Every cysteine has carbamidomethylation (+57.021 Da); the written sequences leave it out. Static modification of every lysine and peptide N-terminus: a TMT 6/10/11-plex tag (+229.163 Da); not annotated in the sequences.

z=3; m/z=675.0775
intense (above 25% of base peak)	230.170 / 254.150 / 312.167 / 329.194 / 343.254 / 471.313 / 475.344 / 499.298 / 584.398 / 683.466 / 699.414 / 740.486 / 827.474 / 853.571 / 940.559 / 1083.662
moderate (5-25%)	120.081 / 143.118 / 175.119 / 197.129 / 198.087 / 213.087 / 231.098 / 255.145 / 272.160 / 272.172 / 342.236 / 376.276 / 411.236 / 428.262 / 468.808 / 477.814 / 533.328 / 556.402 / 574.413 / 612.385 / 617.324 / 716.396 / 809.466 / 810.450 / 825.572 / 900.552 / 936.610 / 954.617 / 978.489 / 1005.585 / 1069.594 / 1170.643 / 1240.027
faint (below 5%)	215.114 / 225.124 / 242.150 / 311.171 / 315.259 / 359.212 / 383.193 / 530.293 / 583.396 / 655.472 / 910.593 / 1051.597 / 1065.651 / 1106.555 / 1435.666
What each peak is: {"175.119": "y1 +R", "272.172": "y2 +P", "329.194": "y3 +G", "428.262": "y4 +V", "499.298": "y5 +A", "612.385": "y6 +L", "699.414": "y7 +S", "827.474": "y8 +Q", "940.559": "y9 +L", "1069.594": "y10 +E", "1170.643": "y11 +T", "343.254": "b1 +I", "471.313": "b2 +Q", "584.398": "b3 +I", "683.466": "b4 +V", "740.486": "b5 +G", "853.571": "b6 +L", "954.617": "b7 +T", "1083.662": "b8 +E", "255.145": "y2-NH3", "312.167": "y3-NH3", "411.236": "y4-NH3", "809.466": "y8-H2O", "810.450": "y8-NH3", "1051.597": "y10-H2O", "936.610": "b7-H2O", "1065.651": "b8-H2O", "315.259": "a1", "556.402": "a3", "655.472": "a4", "825.572": "a6", "213.087": "TE-H2O internal", "231.098": "TE internal", "242.150": "QI internal", "254.150": "VGP internal", "272.160": "GLT internal", "230.170": "intact tag"}
Best match: IQIVGLTELQSLAVGPR
Conf.: 99%
Close rivals: none in contention
Calculated monoisotopic mass: 2022.2040 Da | Precursor mass error: +3.3 ppm | Share of listed intensity explained: 79% | Bonds covered: 16 of 16 | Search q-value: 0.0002 | Protein: Chitobiosyldiphosphodolichol beta-mannosyltransferase (ALG1, Q9BT22) | Taxon: Homo sapiens
Likely also present: WNSVFDQLTQVVK, charge 3, m/z 674.72; its peaks: y1 376.276, y2 475.344, b2 530.293, y3 574.413, b3 617.324, b4 716.396, b6 978.489, b7 1106.555

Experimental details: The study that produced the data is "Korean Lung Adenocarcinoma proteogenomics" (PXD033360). The sample was taken from Homo sapiens. The peptides result from digestion with trypsin. The peptide ions were fragmented by HCD; the mass spectrometer was Q Exactive.